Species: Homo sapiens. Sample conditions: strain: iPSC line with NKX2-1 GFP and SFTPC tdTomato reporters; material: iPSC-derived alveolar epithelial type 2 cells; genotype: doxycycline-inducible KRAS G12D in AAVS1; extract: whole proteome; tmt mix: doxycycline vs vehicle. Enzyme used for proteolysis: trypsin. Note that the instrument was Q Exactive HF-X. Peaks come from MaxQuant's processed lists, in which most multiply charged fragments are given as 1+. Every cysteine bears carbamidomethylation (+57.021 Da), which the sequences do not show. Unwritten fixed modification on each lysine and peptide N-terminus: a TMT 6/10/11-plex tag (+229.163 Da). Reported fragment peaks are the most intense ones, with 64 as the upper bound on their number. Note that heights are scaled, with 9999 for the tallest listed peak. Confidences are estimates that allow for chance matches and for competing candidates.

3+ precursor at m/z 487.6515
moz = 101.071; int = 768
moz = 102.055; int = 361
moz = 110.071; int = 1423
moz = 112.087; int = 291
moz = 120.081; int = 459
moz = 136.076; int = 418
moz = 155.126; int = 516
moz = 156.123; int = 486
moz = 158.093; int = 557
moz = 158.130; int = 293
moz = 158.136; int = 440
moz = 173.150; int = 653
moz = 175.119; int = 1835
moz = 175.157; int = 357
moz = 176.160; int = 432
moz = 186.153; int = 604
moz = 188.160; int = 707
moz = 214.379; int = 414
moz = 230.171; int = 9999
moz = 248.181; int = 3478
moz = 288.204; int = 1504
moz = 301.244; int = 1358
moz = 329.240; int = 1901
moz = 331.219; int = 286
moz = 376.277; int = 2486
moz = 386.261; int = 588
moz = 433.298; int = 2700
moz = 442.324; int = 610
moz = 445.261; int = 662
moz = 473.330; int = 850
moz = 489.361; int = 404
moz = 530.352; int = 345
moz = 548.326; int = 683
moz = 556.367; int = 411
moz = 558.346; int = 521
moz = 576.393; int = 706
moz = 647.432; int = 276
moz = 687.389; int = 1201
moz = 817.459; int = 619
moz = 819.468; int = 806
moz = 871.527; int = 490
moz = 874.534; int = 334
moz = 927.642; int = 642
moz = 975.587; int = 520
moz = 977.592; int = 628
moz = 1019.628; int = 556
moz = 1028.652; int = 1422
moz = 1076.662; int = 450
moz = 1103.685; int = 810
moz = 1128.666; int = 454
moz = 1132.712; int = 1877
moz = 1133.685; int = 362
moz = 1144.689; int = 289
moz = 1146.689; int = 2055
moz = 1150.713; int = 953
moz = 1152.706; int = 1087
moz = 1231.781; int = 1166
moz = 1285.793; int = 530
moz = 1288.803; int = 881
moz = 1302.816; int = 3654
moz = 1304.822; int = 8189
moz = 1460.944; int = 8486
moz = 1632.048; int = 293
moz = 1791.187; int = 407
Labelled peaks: y1 (376.277), y2 (433.298), y3 (548.326), y5 (1019.628), y6 (1132.712), b1 (329.240), b2 (442.324), b3 (556.367), b5 (1028.652), y6-NH3 2+ (558.346), a1 (301.244), p (1460.944), tag ion (230.171)
Assignment: VLNKDGK (prob. 0.99)
PTMs: only the fixed ones
Chemical formula: C57[13C]12H120N13[15N]3O17
Calculated mass: 1459.9331 Da
Precursor error: -0.3 ppm
Bond coverage: 6 of 6
Organism: Homo sapiens
Observed mass: 1459.933 Da